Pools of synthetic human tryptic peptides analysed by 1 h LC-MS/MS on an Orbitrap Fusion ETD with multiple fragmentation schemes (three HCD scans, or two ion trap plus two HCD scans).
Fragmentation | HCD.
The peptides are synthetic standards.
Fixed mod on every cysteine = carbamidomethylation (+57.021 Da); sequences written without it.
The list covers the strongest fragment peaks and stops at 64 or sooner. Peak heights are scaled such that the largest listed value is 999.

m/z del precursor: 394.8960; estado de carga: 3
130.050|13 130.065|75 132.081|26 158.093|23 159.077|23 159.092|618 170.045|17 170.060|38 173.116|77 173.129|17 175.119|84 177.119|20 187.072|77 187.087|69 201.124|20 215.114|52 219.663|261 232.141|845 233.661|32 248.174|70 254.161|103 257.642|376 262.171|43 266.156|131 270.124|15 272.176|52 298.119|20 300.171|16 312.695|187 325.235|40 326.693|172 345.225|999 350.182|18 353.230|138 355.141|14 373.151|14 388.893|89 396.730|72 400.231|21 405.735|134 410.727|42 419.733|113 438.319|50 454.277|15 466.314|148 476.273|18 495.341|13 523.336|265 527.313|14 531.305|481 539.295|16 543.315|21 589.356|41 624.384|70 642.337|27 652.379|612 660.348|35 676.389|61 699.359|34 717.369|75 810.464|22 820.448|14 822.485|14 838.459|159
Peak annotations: y1 = 175.119; y2 = 232.141; y3 = 345.225; y3++ = 173.116; y4 = 531.305; y4++ = 266.156; y5 = 660.348; y6 = 717.369; y9++ = 543.315; b2 = 254.161; b3 = 353.230; b3++ = 177.119; b4 = 466.314; b4++ = 233.661; b5 = 523.336; b5++ = 262.171; b6 = 652.379; b6++ = 326.693; b7 = 838.459; b7++ = 419.733; b8++ = 476.273; y1-NH3 = 158.093; y2-NH3 = 215.114; y4-NH3++ = 257.642; y5-H2O = 642.337; y6-H2O = 699.359; y6-H2O++ = 350.182; b7-H2O = 820.448; b7-H2O++ = 410.727; a3 = 325.235; a4 = 438.319; a5 = 495.341; a6 = 624.384; a7 = 810.464; prec-H2O+++ = 388.893; GE-CO internal = 159.077; GE internal = 187.072; WI-CO internal = 272.176; WI internal = 300.171; GEW-H2O internal = 355.141; GEW internal = 373.151; immonium W = 159.092
Candidate: PRVIGEWIGR
Reliability: high, 99%
Also possible: n/a
Formula: C54H87N17O13
Precursor mass error: -0.6 ppm
Share of listed intensity explained: 84%
Backbone bonds with an ion: 9 of 9
Measured neutral mass: 1181.666 Da
Stretches of unproven order: none